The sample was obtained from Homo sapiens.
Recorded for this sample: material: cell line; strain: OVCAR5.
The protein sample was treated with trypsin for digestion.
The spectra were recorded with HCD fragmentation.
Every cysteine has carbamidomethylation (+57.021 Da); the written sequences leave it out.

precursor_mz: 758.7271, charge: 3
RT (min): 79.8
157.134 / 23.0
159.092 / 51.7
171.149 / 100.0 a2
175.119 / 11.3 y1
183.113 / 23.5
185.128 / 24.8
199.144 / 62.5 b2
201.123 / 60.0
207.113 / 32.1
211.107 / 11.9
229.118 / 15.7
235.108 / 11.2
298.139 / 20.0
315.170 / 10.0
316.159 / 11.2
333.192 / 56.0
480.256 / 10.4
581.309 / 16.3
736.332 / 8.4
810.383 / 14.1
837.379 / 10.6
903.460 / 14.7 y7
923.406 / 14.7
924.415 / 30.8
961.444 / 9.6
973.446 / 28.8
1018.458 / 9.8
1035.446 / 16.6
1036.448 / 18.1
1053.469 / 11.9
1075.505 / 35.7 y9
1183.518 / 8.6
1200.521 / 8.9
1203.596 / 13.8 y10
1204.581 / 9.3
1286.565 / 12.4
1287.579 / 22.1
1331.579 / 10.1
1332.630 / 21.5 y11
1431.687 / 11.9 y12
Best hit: VVLSESVQVEKGDTEQEIQR picked at isotope +1
Reliability: 0.90
Chemical formula: C95H161N27O37
Share of listed intensity explained: 30%
Backbone bonds with an ion: 7 of 19
From protein: Periplakin (PPL, O60437)
Protein positions: 1499-1518
Protein's organism: Homo sapiens
Observed mass: 2273.159 Da (M+1 peak)
Order not fixed by the main ion series: L3-Q8, G12-D13, T14-Q19